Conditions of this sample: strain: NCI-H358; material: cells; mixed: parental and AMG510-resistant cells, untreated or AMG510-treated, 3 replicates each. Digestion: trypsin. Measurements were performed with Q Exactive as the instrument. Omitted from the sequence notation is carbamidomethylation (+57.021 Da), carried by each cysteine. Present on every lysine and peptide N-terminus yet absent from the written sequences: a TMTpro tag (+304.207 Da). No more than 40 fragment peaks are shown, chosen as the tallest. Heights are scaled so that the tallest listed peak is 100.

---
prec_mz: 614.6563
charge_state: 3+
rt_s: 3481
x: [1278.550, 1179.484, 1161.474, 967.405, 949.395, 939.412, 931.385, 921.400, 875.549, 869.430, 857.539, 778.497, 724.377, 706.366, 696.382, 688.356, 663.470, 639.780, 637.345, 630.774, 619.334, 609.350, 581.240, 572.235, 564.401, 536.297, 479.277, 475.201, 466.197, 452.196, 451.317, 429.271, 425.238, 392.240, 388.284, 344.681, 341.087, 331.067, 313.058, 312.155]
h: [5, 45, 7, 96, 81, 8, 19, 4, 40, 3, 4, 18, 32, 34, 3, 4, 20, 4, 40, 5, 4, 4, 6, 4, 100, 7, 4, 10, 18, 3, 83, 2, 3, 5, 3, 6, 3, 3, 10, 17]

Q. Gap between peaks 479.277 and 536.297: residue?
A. Spacing 57.020 -> glycine (G), residue mass 57.021.

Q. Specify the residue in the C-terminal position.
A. Lysine, written K.

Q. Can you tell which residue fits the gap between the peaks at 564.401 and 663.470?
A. A gap of 99.069 fits valine (V), residue mass 99.068.

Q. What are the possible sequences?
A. SSGTSY[Phospho]PDVLK - 99%

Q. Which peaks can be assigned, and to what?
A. int PDV at 312.155, int SY[Phospho]-H2O at 313.058, int SY[Phospho] at 331.067, int Y[Phospho]P at 341.087, b1 at 392.240, int PDVL at 425.238, y5-H2O++ at 429.271, y1 at 451.317, b2 at 479.277, b3 at 536.297, y2 at 564.401, a4 at 609.350, b4-H2O at 619.334, b4 at 637.345, y3 at 663.470, a5 at 696.382, b5-H2O at 706.366, b5 at 724.377, y4 at 778.497, y5-H2O at 857.539, y5 at 875.549, a6 at 939.412, b6-H2O at 949.395, b6 at 967.405, b8-H2O at 1161.474, b8 at 1179.484, b9 at 1278.550

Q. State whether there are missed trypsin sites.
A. There are none.

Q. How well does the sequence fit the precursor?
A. The mass error is +0.1 ppm, as the calculated m/z is 614.6562.

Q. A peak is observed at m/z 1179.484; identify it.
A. m/z: 1179.484 | Ion: b8 | Description: the first 8 residues (SSGTSYPD), charge 1+